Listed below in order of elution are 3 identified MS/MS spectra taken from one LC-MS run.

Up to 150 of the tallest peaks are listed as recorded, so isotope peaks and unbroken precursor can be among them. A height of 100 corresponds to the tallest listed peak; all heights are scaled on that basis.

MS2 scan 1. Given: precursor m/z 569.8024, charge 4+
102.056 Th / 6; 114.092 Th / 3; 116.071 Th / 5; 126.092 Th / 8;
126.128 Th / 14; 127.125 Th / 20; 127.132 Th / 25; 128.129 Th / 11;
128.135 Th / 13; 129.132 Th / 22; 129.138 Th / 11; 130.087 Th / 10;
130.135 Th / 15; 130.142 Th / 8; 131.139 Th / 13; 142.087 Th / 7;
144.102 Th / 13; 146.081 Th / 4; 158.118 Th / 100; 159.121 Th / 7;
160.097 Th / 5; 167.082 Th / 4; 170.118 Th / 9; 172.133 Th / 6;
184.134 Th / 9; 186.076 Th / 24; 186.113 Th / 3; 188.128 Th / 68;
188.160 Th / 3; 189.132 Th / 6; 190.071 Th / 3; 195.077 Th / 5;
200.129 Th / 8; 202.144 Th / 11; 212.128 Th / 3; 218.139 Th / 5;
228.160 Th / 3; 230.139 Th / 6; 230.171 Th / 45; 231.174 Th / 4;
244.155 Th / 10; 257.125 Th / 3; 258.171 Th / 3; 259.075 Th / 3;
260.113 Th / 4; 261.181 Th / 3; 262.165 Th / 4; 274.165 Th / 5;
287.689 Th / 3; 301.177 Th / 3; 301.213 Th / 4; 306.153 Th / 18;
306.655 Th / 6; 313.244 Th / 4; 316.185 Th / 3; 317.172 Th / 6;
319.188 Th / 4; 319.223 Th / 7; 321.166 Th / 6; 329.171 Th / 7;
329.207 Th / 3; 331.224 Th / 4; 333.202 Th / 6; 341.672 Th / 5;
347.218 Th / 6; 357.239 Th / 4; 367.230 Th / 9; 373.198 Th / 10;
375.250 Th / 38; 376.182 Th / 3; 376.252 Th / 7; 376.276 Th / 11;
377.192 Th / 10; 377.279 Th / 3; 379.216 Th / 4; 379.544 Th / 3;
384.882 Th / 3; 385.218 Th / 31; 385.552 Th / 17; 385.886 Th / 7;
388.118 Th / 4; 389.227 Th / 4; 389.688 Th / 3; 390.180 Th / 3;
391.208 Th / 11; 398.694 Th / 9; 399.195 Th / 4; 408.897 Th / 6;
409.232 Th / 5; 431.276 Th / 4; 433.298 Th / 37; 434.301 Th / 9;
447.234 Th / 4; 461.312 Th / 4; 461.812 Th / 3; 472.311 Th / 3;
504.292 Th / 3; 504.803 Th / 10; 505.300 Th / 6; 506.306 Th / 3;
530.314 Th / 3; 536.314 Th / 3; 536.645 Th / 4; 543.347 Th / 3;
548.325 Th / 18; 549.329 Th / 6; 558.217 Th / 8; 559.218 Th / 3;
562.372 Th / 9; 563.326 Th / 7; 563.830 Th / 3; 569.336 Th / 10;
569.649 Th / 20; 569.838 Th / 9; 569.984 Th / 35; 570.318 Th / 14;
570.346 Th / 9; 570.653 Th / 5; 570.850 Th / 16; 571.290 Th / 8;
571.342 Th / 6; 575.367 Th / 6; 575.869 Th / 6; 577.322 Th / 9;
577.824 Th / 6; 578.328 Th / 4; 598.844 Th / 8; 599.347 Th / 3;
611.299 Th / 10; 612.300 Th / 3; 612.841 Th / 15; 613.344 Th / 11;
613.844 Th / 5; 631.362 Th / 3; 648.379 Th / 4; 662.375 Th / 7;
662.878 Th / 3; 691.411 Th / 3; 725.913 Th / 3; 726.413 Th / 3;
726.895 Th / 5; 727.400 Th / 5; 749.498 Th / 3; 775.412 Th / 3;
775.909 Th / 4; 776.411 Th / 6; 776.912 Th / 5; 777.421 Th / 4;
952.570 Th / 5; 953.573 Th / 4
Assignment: (+229.16)-HEDANK(+229.16)AVEEM(+15.99)N(+0.98)GK(+229.16)
P(correct): 90%
Modified residues: a TMT 6/10/11-plex tag on the N-terminus, a TMT 6/10/11-plex tag on K6, oxidation on M11, deamidation on N12 and a TMT 6/10/11-plex tag on K14
Formula: C87[13C]12H161N22[15N]3O33S
Monoisotopic mass: 2275.1723 Da
Bonds covered: 11 of 13
Neutral mass: 2275.180 Da
Peaks accounted for:
- tag ion, 230.171
- y2, 433.298
- b6^3, 385.218
- reporter, 127.132
- reporter, 129.132
- reporter, 127.125
- b3^2, 306.153
- y3, 548.325
- b6^3+i, 385.552
- reporter, 130.135
- b7^2, 612.841
- reporter, 126.128
- reporter, 128.135
- reporter, 131.139
- y1, 376.276
- reporter, 128.129
- b7^2+i, 613.344
- reporter, 129.138
- b3, 611.299
- b5^2, 398.694
- b6^2, 577.322
- b1, 367.230
- y2+i, 434.301
- reporter, 130.142
- b6^3+2i, 385.886
- b8^2, 662.375
- b7^3, 408.897
- b6^2+i, 577.824
- imm. E, 102.056
- y3+i, 549.329
- b3^2+i, 306.655
- b9^2, 726.895
- b4^2, 341.672
- b9^2+i, 727.400
- b7^2+2i, 613.844
- b7^3+i, 409.232
- b6^2+2i, 578.328
- b5^2+i, 399.195
- tag ion+i, 231.174
- b5-NH3^2, 390.180
- y3-H2O, 530.314
- b8^2+i, 662.878
- b5-H2O^2, 389.688
- b3+i, 612.300
- y4-CH4SO, 631.362
- int. ANK(+229.16), 543.347
- y1+i, 377.279

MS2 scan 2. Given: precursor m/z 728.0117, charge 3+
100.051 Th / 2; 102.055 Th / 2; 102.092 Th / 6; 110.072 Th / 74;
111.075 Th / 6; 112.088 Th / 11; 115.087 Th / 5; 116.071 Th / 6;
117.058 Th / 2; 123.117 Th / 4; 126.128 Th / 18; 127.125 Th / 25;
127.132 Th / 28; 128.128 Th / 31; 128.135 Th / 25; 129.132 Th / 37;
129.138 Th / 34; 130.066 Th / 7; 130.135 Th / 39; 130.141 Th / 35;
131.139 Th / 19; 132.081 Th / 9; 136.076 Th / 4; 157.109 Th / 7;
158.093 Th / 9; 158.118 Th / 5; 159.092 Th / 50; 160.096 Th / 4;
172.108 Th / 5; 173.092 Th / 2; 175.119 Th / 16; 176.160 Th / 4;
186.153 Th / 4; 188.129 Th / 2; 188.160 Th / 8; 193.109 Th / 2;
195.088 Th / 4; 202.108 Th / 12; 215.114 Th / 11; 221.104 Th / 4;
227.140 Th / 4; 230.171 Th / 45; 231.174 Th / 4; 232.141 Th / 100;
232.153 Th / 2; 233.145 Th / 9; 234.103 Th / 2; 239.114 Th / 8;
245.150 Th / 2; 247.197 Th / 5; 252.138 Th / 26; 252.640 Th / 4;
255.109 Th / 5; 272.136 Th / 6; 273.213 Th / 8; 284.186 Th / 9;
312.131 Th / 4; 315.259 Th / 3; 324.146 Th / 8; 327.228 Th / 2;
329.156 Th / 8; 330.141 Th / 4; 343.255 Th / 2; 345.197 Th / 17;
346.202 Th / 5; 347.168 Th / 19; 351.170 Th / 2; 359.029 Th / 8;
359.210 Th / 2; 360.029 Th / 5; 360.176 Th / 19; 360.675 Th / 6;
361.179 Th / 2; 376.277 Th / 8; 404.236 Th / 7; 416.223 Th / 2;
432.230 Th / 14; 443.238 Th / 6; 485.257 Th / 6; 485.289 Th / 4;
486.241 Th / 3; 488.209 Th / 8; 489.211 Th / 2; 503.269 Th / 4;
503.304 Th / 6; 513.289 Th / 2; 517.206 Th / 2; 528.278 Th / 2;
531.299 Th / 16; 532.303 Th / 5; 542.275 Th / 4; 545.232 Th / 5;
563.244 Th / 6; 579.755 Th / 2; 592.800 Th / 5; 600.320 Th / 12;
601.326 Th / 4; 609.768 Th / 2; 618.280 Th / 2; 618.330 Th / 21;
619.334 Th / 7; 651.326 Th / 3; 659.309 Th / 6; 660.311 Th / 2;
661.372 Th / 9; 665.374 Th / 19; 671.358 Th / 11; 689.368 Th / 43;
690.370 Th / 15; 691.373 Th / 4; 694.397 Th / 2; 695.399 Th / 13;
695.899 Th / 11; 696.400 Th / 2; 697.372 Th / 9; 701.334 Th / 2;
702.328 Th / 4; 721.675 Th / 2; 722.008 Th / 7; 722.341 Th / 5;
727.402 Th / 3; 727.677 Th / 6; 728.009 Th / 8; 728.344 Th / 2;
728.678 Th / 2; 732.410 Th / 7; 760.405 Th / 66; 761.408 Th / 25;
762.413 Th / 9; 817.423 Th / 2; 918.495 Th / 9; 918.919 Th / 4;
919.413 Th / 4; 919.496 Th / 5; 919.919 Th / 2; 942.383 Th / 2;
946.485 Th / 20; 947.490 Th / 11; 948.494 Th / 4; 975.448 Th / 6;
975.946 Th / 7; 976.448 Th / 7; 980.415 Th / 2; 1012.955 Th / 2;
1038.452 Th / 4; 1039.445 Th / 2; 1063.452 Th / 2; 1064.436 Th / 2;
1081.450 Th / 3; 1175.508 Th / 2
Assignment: (+229.16)-DSVSAAWHTYDTDRDGR with an M+1 precursor
P(correct): 99%
Modified residues: a TMT 6/10/11-plex tag on the N-terminus
Formula: C89[13C]4H138N27[15N]O33
Monoisotopic mass: 2180.0086 Da
Bonds covered: 14 of 16
Neutral mass: 2181.013 Da (M+1 peak)
Peaks accounted for:
- y2, 232.141
- imm. H, 110.072
- b6, 760.405
- imm. W, 159.092
- tag ion, 230.171
- b5, 689.368
- reporter, 130.135
- reporter, 129.132
- reporter, 130.141
- reporter, 129.138
- reporter, 128.128
- reporter, 127.132
- y4^2, 252.138
- reporter, 127.125
- reporter, 128.135
- b6+i, 761.408
- b4, 618.330
- b7, 946.485
- y3, 347.168
- reporter, 131.139
- y6^2, 360.176
- reporter, 126.128
- b1, 345.197
- y1, 175.119
- b3, 531.299
- b5+i, 690.370
- b2, 432.230
- b4-H2O, 600.320
- imm. R-NH3, 112.088
- b7+i, 947.490
- b5-H2O, 671.358
- y2-NH3, 215.114
- y2+i, 233.145
- a7, 918.495
- y1-NH3, 158.093
- a5, 661.372
- b6+2i, 762.413
- int. WH, 324.146
- prec^3+i, 728.009
- y3-H2O, 329.156
- int. DTDR, 488.209
- int. HT, 239.114
- y1-H2O, 157.109
- a2, 404.236
- b15^2+2i, 976.448
- a6, 732.410
- b15^2+i, 975.946
- b4+i, 619.334
- prec-NH3^3, 722.008
- a3, 503.304
- y6^2+i, 360.675
- prec^3, 727.677
- y4-H2O, 485.257
- imm. H+i, 111.075
- int. DR, 272.136
- b15^2, 975.448
- a7+i, 919.496
- b3+i, 532.303
- b1+i, 346.202
- prec-NH3^3+i, 722.341
- b9^2, 592.800
- b7+2i, 948.494
- tag ion+i, 231.174
- b8^2, 542.275
- y3-NH3, 330.141
- imm. Y, 136.076
- b5+2i, 691.373
- y4^2+i, 252.640
- y16^2+i, 919.413
- b4-H2O+i, 601.326
- y16^2, 918.919
- y4, 503.269
- imm. W+i, 160.096
- int. HT-H2O, 221.104
- y9-NH3, 1081.450
- y4-NH3, 486.241
- prec^3+3i, 728.678
- y8-NH3, 980.415
- y6-H2O, 701.334
- prec-H2O^3, 721.675
- b3-H2O, 513.289
- int. HTYD, 517.206
- y6^2+2i, 361.179
- int. DTDR+i, 489.211
- y6-H2O^2, 351.170
- prec^3+2i, 728.344
- y10^2, 618.280
- y16^2+2i, 919.919

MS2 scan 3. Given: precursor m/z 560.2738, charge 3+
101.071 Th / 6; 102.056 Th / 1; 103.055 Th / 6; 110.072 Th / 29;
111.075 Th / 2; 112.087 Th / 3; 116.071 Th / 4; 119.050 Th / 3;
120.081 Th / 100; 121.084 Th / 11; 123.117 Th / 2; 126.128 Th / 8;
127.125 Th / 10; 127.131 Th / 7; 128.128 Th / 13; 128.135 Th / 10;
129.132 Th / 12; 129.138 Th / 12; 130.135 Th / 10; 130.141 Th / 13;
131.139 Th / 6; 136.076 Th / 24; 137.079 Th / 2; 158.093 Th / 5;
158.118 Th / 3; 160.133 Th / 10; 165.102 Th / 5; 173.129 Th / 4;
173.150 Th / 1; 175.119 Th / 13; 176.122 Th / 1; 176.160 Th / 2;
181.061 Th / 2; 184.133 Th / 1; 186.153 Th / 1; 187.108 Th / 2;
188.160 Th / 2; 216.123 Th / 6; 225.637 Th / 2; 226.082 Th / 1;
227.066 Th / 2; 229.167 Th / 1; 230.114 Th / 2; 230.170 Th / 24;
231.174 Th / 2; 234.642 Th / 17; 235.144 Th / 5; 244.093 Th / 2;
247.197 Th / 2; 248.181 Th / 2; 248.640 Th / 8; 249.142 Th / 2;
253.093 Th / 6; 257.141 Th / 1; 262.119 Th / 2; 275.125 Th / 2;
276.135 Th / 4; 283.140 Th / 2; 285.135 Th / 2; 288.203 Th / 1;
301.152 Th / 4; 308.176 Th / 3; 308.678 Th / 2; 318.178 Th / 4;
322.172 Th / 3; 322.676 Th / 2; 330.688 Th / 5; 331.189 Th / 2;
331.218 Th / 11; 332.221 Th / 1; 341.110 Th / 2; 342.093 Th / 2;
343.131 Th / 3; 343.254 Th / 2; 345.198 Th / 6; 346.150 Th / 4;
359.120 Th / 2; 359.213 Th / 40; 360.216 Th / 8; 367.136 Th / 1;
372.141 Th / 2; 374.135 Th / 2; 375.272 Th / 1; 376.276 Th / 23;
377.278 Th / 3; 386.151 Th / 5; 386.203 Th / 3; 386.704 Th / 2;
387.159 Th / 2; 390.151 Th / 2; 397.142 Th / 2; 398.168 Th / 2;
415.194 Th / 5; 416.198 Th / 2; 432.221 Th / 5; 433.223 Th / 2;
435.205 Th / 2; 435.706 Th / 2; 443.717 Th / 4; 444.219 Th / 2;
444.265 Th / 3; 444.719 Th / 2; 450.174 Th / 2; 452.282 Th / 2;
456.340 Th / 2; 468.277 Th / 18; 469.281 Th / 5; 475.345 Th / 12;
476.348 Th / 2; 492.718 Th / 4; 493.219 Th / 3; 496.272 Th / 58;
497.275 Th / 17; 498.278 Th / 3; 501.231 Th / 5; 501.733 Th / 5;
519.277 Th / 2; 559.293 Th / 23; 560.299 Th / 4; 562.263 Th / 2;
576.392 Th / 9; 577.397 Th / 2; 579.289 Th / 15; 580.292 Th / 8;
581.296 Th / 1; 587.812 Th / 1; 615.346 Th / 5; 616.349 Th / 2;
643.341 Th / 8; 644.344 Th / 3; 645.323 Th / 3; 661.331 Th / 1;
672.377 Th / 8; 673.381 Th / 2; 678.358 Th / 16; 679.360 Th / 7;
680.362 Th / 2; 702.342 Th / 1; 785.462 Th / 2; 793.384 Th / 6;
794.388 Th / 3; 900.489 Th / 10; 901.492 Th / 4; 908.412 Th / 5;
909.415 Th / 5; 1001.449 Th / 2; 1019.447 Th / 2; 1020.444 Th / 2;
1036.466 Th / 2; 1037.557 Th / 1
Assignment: (+229.16)-EHFQDDVFNE(+14.02)R
P(correct): 90%
Modified residues: a TMT 6/10/11-plex tag on the N-terminus and methylation on E10
Formula: C71[13C]4H108N19[15N]O24
Monoisotopic mass: 1677.7950 Da
Bonds covered: 10 of 10
Neutral mass: 1677.800 Da
Peaks accounted for:
- imm. F, 120.081
- b2, 496.272
- b1, 359.213
- imm. H, 110.072
- tag ion, 230.170
- a2, 468.277
- b2+i, 497.275
- y5, 678.358
- y4, 579.289
- reporter, 130.141
- y1, 175.119
- reporter, 128.128
- reporter, 129.138
- reporter, 129.132
- imm. F+i, 121.084
- a1, 331.218
- reporter, 128.135
- reporter, 130.135
- reporter, 127.125
- b1+i, 360.216
- b3, 643.341
- b2^2, 248.640
- reporter, 126.128
- y4+i, 580.292
- reporter, 127.131
- y5+i, 679.360
- y6, 793.384
- imm. Q, 101.071
- reporter, 131.139
- y7, 908.412
- a2+i, 469.281
- a3, 615.346
- y3, 432.221
- b6^2, 501.231
- y7+i, 909.415
- b6^2+i, 501.733
- y1-NH3, 158.093
- y3-NH3, 415.194
- y2, 318.178
- b6-NH3^2, 492.718
- b5^2, 443.717
- int. FQ, 276.135
- y2-NH3, 301.152
- b4^2, 386.203
- b2+2i, 498.278
- imm. R-NH3, 112.087
- b6-NH3^2+i, 493.219
- b3^2, 322.172
- y6+i, 794.388
- b3+i, 644.344
- y8-NH3, 1019.447
- tag ion+i, 231.174
- b2^2+i, 249.142
- b5-NH3^2, 435.205
- y8-NH3+i, 1020.444
- int. FN, 262.119
- b5^2+i, 444.219
- y4-NH3, 562.263
- a3+i, 616.349
- b4^2+i, 386.704
- b6, 1001.449
- y5+2i, 680.362
- y3+i, 433.223
- b5-NH3^2+i, 435.706
- b5^2+2i, 444.719
- int. QDD, 359.120
- imm. H+i, 111.075
- y3-NH3+i, 416.198
- int. HF, 285.135
- y8, 1036.466
- int. QD, 244.093
- b3^2+i, 322.676
- int. HF-CO, 257.141
- y5-NH3, 661.331
- y1+i, 176.122
- imm. E, 102.056
- y4+2i, 581.296
- a1+i, 332.221

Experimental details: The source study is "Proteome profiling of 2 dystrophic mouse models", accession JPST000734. Source species: Mus musculus. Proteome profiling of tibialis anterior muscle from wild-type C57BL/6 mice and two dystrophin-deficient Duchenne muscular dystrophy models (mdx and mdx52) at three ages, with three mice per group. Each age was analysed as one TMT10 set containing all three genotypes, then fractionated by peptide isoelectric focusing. Sample conditions: strain: C57BL/6 background; material: tibialis anterior muscle; health: mixed: healthy and Duchenne muscular dystrophy models; time: 16 weeks of age; multiplexed genotypes: wild type, mdx, mdx52 (3 mice each); fraction: IEF fraction 44. Peptides were produced with trypsin as the protease. Fragmentation: HCD; instrument: Q Exactive.